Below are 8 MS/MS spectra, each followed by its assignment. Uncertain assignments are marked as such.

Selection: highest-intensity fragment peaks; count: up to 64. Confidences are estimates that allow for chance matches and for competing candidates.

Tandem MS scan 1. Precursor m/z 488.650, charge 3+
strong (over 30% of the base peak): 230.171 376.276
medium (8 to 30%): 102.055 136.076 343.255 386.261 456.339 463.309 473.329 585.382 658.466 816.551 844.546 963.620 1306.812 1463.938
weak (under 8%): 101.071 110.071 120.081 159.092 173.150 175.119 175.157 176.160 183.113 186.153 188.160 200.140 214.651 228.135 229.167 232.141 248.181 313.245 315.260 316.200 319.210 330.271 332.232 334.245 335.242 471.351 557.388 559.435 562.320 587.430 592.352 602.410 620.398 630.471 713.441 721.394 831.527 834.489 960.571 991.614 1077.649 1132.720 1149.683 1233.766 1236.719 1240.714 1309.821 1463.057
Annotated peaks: -
Leading candidate: unknown

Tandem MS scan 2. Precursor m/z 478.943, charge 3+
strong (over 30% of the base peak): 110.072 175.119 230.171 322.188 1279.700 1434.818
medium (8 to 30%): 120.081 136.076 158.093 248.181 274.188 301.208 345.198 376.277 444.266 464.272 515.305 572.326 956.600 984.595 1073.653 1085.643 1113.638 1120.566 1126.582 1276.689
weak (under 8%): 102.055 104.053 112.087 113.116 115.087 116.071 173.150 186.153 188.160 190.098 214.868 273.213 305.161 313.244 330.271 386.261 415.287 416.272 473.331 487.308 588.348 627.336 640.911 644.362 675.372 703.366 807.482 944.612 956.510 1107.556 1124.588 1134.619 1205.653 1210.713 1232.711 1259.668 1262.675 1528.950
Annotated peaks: y1 +R at 175.12, y2 +F at 322.19, y6 at 1134.62, b1 +(tmt)-A at 301.21, b2 +Y at 464.27, b3 +Y at 627.34, b4 +K(tmt) at 984.60, b5 +E at 1113.64, y1-NH3 at 158.09, y2-NH3 at 305.16, a1 at 273.21, a4 at 956.60, a5 at 1085.64, prec at 1434.82, immonium E at 102.06, immonium R-NH3 at 112.09, immonium F at 120.08, immonium Y at 136.08, cleaved tag at 230.17
Leading candidate: (tmt)-AYYK(tmt)EFR
Probability: 90%

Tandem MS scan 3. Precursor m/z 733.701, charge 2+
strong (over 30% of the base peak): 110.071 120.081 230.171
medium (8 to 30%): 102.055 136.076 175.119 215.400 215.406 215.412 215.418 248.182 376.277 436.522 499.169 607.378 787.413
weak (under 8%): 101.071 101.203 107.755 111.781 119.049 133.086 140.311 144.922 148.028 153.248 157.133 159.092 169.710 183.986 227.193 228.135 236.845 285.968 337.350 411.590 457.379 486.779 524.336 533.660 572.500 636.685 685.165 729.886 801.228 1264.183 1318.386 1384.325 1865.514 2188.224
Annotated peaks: -
Leading candidate: no confident match

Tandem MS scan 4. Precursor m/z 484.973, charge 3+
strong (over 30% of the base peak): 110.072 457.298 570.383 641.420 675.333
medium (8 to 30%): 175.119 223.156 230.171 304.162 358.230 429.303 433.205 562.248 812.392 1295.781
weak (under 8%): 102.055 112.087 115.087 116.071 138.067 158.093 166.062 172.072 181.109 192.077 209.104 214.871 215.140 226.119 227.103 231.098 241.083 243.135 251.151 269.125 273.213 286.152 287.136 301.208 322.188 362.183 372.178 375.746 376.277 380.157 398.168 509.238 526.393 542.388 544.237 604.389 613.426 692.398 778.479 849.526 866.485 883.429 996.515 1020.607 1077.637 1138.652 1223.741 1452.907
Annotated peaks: y1 +K(tmt) at 376.28, y3 +DL at 604.39, b1 +(tmt)-A at 301.21, b2 +G at 358.23, b3 +V at 457.30, b6 +VHR at 849.53, b8 +DL at 1077.64, a1 at 273.21, a3 at 429.30, prec at 1452.91, immonium H at 110.07, immonium R-NH3 at 112.09, cleaved tag at 230.17
Leading candidate: (tmt)-AGVVHRDLK(tmt)
Probability: 35%

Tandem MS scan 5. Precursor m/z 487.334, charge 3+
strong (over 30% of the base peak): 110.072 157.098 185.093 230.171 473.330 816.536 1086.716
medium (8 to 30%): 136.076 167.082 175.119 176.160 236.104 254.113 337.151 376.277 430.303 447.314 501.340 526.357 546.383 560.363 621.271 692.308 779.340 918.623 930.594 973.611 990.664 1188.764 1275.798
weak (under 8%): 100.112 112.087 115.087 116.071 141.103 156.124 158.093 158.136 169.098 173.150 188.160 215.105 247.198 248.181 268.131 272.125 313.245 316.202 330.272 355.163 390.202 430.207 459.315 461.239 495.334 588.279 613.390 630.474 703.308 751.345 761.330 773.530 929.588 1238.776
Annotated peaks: -
Leading candidate: not identified

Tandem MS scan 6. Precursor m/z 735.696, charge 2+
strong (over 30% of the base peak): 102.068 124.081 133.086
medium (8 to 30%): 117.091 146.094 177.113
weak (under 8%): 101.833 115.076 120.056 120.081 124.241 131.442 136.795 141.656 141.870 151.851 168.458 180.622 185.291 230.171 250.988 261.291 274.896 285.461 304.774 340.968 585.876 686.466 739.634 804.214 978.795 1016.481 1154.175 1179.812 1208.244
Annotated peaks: -
Leading candidate: unassigned

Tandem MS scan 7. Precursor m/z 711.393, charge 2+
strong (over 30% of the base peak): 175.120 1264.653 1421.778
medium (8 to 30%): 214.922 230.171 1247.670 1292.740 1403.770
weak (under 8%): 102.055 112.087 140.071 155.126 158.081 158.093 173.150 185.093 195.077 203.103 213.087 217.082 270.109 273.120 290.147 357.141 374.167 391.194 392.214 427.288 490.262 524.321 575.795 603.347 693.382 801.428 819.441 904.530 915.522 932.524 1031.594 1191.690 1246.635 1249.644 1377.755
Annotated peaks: -
Leading candidate: no confident match

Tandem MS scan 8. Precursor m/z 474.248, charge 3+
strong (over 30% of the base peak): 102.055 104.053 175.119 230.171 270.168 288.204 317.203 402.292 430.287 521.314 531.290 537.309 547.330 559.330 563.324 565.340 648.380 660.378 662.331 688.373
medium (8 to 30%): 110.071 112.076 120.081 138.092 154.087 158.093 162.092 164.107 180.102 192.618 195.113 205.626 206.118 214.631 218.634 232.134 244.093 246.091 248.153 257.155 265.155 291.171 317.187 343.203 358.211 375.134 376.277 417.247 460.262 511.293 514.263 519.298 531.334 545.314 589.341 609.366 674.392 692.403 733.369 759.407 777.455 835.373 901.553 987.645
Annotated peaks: y1 +R at 175.12, y2 +I at 288.20, y3 +E at 417.25, y4 +N at 531.29, y5 +M at 662.33, y6 +A at 733.37, b1 +(tmt)-S at 317.20, b2 +I at 430.29, b3 +E at 559.33, b4 +E at 688.37, b5 +A at 759.41, y1-NH3 at 158.09, y4-NH3 at 514.26, a2 at 402.29, a3 at 531.33, a4 at 660.38, int NE at 244.09, int MN at 246.09, int MNE at 375.13, immonium E at 102.06, immonium M at 104.05, cleaved tag at 230.17
Leading candidate: (tmt)-SIEEAMNEIR
Probability: 99%

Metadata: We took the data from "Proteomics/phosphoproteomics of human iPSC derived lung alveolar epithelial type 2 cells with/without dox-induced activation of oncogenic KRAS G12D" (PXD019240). Material from Homo sapiens was analysed. enzyme=trypsin. Instrument for these spectra: Q Exactive HF-X. Peaks come from MaxQuant's processed lists, in which most multiply charged fragments are given as 1+.